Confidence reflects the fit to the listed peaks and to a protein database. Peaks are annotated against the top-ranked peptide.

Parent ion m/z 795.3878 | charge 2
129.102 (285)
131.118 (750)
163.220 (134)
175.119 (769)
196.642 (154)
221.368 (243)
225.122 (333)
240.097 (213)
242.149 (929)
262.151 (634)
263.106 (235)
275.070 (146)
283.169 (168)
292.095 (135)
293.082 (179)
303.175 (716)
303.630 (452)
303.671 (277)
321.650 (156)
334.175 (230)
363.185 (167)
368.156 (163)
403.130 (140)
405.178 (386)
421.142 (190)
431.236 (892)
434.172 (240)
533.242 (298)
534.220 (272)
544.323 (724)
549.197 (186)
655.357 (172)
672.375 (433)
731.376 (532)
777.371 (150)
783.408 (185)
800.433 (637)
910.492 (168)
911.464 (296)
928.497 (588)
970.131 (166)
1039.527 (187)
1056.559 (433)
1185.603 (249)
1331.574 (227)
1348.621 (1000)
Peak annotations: y1 at 175.119, b2-NH3 at 225.122, b2 at 242.149, int M[Dioxidation]E-H2O at 275.070, int QM[Dioxidation] at 292.095, int M[Dioxidation]E at 293.082, y2 at 303.175, b3 at 405.178, y3 at 431.236, b4 at 534.220, y4 at 544.323, int QM[Dioxidation]EQ at 549.197, y5-NH3 at 655.357, y5 at 672.375, y6-NH3 at 783.408, y6 at 800.433, y7-NH3 at 911.464, y7 at 928.497, y8-NH3 at 1039.527, y8 at 1056.559, y9 at 1185.603, y10 at 1348.621
Potential peptides:
  LQM[Dioxidation]EQQQQLQQR [90%]
Modifications: dioxidation on M3; Monoisotopic mass: 1588.7628 Da; Mass error: -1.1 ppm; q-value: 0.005; Taxon: Homo sapiens

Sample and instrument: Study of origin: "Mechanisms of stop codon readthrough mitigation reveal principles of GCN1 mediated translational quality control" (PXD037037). The study covers Caenorhabditis elegans and Homo sapiens. Digestion was done with trypsin. The measurements used Q Exactive HF as the mass spectrometer and HCD for fragmentation.